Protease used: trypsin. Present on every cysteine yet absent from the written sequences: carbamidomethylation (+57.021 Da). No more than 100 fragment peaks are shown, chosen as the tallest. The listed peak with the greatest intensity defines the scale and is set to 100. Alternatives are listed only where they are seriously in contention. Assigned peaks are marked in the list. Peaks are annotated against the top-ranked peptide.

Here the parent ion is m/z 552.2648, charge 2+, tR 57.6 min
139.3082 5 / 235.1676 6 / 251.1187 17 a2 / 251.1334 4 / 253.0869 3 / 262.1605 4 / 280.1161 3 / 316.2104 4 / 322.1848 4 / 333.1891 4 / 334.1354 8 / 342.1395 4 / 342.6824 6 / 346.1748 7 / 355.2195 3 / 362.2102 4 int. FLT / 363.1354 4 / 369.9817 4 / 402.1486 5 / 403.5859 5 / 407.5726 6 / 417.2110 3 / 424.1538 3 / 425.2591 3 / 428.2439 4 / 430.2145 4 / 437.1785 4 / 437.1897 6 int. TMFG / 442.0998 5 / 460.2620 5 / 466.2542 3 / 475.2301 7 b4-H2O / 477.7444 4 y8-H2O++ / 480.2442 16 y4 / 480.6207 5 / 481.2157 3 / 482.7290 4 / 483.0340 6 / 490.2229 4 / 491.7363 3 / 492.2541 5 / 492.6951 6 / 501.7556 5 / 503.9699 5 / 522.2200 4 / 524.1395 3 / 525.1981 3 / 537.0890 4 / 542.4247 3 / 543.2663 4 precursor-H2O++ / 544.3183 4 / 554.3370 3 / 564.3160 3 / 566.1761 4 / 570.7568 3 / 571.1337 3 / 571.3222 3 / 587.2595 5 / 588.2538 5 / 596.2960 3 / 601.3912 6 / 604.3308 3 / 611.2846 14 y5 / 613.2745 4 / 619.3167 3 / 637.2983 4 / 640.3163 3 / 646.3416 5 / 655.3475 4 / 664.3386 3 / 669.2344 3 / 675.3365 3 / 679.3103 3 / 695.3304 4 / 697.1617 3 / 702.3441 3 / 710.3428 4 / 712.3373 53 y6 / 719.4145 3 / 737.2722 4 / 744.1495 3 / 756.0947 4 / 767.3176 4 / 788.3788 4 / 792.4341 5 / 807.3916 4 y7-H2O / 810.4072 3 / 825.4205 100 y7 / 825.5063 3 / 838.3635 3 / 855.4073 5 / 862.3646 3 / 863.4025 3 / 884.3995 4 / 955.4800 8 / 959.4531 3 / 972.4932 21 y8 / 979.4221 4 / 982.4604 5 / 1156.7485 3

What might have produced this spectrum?
MFLTMFGEK (confidence 98%)

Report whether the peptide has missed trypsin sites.
None present.